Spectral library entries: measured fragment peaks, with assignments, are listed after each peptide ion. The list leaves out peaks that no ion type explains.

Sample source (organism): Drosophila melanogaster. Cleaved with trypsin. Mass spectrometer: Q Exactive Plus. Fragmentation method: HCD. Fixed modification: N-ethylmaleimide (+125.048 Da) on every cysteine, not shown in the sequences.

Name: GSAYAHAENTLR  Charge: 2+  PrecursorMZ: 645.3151
110.072 ; intensité 330 <imm H>
112.087 ; intensité 188 <imm R-NH3>
136.075 ; intensité 304 <imm Y>
175.119 ; intensité 603 <y1+>
198.087 ; intensité 246 <b3-H2O+>
216.098 ; intensité 233 <b3+>
420.718 ; intensité 646 <y7++>
456.238 ; intensité 577 <y8++>
537.770 ; intensité 662 <y9++>
573.288 ; intensité 450 <y10++>
632.337 ; intensité 433 <y5+>
636.307 ; intensité 476 <prec-H2O++>
703.373 ; intensité 498 <y6+>
840.432 ; intensité 999 <y7+>
911.467 ; intensité 543 <y8+>
Certainty: 0.99

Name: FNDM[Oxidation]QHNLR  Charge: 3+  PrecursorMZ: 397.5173
84.045 ; intensité 22 <imm Q-NH3>
86.097 ; intensité 68 <imm L/I>
110.072 ; intensité 36 <imm H>
120.081 ; intensité 999 <imm F>
175.119 ; intensité 83 <y1+>
245.092 ; intensité 21 <b2-NH3+>
262.119 ; intensité 27 <b2+>
270.156 ; intensité 20 <y4++>
288.204 ; intensité 33 <y2+>
325.672 ; intensité 26 <y5-NH3++>
375.704 ; intensité 32 <y6-CH4SO++>
391.842 ; intensité 18 <prec-NH3+++>
402.246 ; intensité 75 <y3+>
407.702 ; intensité 57 <y6++>
433.218 ; intensité 64 <y7-CH4SO++>
465.217 ; intensité 121 <y7++>
490.239 ; intensité 100 <y8-CH4SO++>
513.726 ; intensité 105 <y8-NH3++>
522.239 ; intensité 135 <y8++>
539.305 ; intensité 77 <y4+>
667.365 ; intensité 42 <y5+>
Certainty: 0.99